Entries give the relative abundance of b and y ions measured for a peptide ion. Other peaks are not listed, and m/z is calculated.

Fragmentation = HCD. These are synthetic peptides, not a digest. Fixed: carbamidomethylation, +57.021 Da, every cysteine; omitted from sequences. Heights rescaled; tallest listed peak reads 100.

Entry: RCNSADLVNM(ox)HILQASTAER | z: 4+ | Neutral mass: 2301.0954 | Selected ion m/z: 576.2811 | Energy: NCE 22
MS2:
1. 159.073 3 b2^2
2. 175.119 4 y1
3. 216.095 2 b3^2
4. 238.627 4 y4^2
5. 259.611 13 b4^2
6. 282.143 7 y5^2
7. 295.129 8 b5^2
8. 304.162 5 y2
9. 317.661 3 y6^2
10. 352.643 13 b6^2
11. 375.199 19 y3
12. 381.691 6 y7^2
13. 409.185 30 b7^2
14. 431.182 3 b3
15. 438.233 2 y8^2
16. 458.719 20 b8^2
17. 462.898 2 y12^3
18. 476.246 34 y4
19. 476.555 1 b12^3
20. 495.921 7 y13^3
21. 514.250 6 b13^3
22. 515.740 2 b9^2
23. 518.214 17 b4
24. 533.615 11 y14^3
25. 556.936 23 b14^3
26. 563.278 56 y5
27. 580.615 16 b15^3
28. 589.251 19 b5
29. 589.258 19 b10^2
30. 609.626 4 b16^3
31. 634.315 36 y6
32. 636.822 10 y11^2
33. 643.309 3 b17^3
34. 657.788 5 b11^2
35. 693.843 100 y12^2
36. 704.278 67 b6
37. 714.330 23 b12^2
38. 743.378 47 y13^2
39. 762.374 18 y7
40. 770.872 35 b13^2
41. 799.920 13 y14^2
42. 817.362 46 b7
43. 834.901 26 b14^2
44. 857.433 28 y15^2
45. 870.419 12 b15^2
46. 875.458 4 y8
47. 916.431 4 b8

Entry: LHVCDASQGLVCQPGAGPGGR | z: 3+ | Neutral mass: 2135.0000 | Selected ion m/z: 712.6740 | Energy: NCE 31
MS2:
1. 175.119 9 y1
2. 251.150 6 b2
3. 334.677 19 y8^2
4. 350.219 4 b3
5. 386.215 7 y4
6. 443.236 14 y5
7. 456.206 4 b8^2
8. 484.716 20 b9^2
9. 510.249 4 b4
10. 514.273 7 y6
11. 528.256 4 y11^2
12. 541.258 8 b10^2
13. 571.295 16 y7
14. 590.793 4 b11^2
15. 613.309 3 y13^2
16. 625.276 3 b5
17. 668.347 100 y8
18. 677.338 2 y14^2
19. 696.313 11 b6
20. 756.373 3 y16^2
21. 783.345 7 b7
22. 783.364 7 b14^2
23. 796.406 14 y9
24. 911.404 4 b8
25. 956.437 31 y10
26. 968.425 28 b9
27. 1055.505 13 y11
28. 1081.510 22 b10
29. 1180.578 12 b11
30. 1468.667 3 b13

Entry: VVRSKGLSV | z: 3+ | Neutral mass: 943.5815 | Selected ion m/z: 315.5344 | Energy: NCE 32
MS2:
1. 118.086 100 y1
2. 199.144 15 b2
3. 205.118 65 y2
4. 221.642 2 b4^2
5. 314.200 13 b6^2
6. 355.245 30 b3
7. 370.742 6 b7^2
8. 373.730 31 y7^2
9. 414.259 13 b8^2
10. 423.264 28 y8^2
11. 442.277 18 b4
12. 570.372 26 b5
13. 627.394 33 b6
14. 746.452 11 y7

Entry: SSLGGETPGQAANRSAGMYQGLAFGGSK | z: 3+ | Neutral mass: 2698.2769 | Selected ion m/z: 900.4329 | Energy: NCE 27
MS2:
1. 147.113 2 y1
2. 175.071 8 b2
3. 234.145 2 y2
4. 288.155 3 b3
5. 291.166 3 y3
6. 345.177 5 b4
7. 348.188 10 y4
8. 402.198 2 b5
9. 495.256 9 y5
10. 531.241 6 b6
11. 566.293 9 y6
12. 632.289 9 b7
13. 679.377 2 y7
14. 687.330 1 y14^2
15. 707.339 1 b15^2
16. 736.399 9 y8
17. 742.858 1 b16^2
18. 765.380 2 y15^2
19. 771.369 1 b17^2
20. 822.402 4 y16^2
21. 857.920 6 y17^2
22. 864.457 5 y9
23. 893.439 10 y18^2
24. 914.421 1 b10
25. 957.468 2 y19^2
26. 985.979 7 y20^2
27. 1027.521 5 y10
28. 1034.505 100 y21^2
29. 1085.029 29 y22^2
30. 1149.550 7 y23^2
31. 1158.561 1 y11
32. 1170.539 1 b13
33. 1178.061 15 y24^2
34. 1206.572 31 y25^2
35. 1215.583 4 y12
36. 1263.114 3 y26^2
37. 1286.620 1 y13
38. 1373.652 1 y14

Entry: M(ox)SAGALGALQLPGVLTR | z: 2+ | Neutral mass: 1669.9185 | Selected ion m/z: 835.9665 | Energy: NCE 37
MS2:
1. 175.119 15 y1
2. 235.075 26 b2
3. 276.167 5 y2
4. 306.112 13 b3
5. 363.133 9 b4
6. 389.251 10 y3
7. 434.170 8 b5
8. 545.341 4 y5
9. 547.254 2 b6
10. 642.393 75 y6
11. 675.313 2 b8
12. 755.477 24 y7
13. 788.397 1 b9
14. 883.536 28 y8
15. 996.620 35 y9
16. 1067.657 22 y10
17. 1124.679 100 y11
18. 1237.763 46 y12
19. 1308.800 12 y13
20. 1365.821 29 y14
21. 1436.858 6 y15
22. 1523.890 2 y16

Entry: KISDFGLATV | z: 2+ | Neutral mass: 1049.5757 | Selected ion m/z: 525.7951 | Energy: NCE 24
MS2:
1. 118.086 30 y1
2. 219.134 87 y2
3. 242.186 3 b2
4. 290.171 13 y3
5. 324.671 1 b6^2
6. 329.218 3 b3
7. 381.213 7 b7^2
8. 403.255 1 y4
9. 416.732 20 b8^2
10. 444.245 14 b4
11. 460.277 3 y5
12. 467.256 45 b9^2
13. 591.314 8 b5
14. 607.345 2 y6
15. 648.335 9 b6
16. 722.372 1 y7
17. 761.419 46 b7
18. 809.404 1 y8
19. 832.456 100 b8
20. 933.504 40 b9